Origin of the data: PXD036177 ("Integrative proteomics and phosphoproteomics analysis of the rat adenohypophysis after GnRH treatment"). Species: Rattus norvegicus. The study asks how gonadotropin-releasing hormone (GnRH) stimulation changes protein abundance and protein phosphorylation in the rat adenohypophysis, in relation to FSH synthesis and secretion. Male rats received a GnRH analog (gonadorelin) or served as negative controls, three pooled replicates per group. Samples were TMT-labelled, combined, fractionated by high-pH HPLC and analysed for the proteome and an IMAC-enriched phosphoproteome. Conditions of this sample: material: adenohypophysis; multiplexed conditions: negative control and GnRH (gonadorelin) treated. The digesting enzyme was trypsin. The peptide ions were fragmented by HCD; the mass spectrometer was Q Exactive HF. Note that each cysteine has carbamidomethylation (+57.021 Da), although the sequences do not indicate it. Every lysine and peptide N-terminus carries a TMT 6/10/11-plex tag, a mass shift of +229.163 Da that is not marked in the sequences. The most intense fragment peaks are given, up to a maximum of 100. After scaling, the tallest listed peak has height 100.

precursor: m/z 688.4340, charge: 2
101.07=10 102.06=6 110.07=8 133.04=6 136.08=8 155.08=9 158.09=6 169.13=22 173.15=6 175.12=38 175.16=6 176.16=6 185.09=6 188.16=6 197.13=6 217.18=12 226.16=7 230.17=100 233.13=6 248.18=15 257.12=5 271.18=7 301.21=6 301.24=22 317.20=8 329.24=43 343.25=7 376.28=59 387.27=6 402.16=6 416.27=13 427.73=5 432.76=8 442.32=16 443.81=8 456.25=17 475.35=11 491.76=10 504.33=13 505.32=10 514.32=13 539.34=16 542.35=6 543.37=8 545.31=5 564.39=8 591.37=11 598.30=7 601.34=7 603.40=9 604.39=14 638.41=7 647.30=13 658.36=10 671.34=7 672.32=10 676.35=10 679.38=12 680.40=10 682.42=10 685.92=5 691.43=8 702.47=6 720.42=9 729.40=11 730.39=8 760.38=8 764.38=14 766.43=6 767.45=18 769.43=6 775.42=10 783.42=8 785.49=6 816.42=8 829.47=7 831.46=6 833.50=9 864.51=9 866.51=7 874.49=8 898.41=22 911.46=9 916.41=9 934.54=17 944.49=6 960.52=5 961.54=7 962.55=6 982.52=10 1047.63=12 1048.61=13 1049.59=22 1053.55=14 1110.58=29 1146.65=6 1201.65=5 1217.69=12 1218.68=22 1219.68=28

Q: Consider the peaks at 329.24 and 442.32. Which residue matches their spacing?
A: That is a gap of 113.08, so it matches leucine or isoleucine (L/I) (residue mass 113.08).

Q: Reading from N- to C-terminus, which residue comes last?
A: Lysine (K).

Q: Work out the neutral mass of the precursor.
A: Multiplying (m/z − 1.00728) by 2 gives a neutral mass of 1374.853 Da.

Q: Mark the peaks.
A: {"y1 +K": 376.28, "y2 +Q": 504.33, "y3 +S": 591.37, "y4 +E": 720.42, "y5 +I": 833.50, "y6 +T": 934.54, "y7 +I": 1047.63, "b1 +V": 329.24, "b2 +I": 442.32, "b3 +T": 543.37, "b5 +IE": 785.49, "a1": 301.24, "imm(Q)": 101.07, "imm(E)": 102.06, "tag ion": 230.17}

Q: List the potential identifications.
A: VITIESQK (confident, 99%)
Another precursor seems to contribute: GELEASQQQVEVYK [z=3] - y2 539.34, y3 638.41, b4 658.36, b5 729.40, y4 767.45, b7 944.49